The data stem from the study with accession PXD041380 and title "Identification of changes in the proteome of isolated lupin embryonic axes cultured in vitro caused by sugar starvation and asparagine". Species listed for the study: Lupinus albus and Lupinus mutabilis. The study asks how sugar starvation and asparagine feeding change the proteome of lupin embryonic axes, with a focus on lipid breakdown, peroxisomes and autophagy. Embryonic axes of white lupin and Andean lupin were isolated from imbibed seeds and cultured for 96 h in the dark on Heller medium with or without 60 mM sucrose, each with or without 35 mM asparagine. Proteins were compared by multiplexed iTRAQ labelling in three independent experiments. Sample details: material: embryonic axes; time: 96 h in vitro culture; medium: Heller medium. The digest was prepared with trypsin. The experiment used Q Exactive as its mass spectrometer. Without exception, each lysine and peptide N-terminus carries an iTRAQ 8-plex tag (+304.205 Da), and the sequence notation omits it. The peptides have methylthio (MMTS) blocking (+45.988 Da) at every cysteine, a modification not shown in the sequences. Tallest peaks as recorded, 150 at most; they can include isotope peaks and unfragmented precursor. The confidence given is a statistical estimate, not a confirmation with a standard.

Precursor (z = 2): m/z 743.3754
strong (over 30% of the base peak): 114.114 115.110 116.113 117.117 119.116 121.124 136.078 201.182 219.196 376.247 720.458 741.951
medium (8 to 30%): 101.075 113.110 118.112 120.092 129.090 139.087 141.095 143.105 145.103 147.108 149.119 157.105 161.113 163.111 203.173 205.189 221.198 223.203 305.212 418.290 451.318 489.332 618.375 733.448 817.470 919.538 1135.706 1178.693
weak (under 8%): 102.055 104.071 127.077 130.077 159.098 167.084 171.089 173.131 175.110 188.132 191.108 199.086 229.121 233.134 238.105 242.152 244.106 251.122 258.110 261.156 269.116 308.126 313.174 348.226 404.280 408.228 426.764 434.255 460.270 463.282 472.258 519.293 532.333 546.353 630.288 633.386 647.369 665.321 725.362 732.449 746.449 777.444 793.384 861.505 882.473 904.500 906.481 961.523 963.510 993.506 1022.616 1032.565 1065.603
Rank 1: VQDVASGAGQYS
Certainty: 85%
Other contenders: another sequence or form (15%)
Modifications: only the fixed ones; Molecular formula: C56[13C]7H100N17[15N]O23; Calculated monoisotopic mass: 1484.7414 Da; Precursor error: -3.5 ppm; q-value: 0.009; Protein: Uncharacterized protein (LLUT_LOCUS31297, A0AAV1Y8P5); Residues: 327-338; Order not shown by the fragments: G9-Q10, Y11-S12
What each peak is: 113.110 reporter, 114.114 reporter, 115.110 reporter, 116.113 reporter, 117.117 reporter, 118.112 reporter, 119.116 reporter, 136.078 Y immonium, 269.116 y2, 305.212 intact tag, 404.280 b1, 532.333 b2, 647.369 b3, 746.449 b4, 817.470 b5, 904.500 b6, 961.523 b7, 1032.565 b8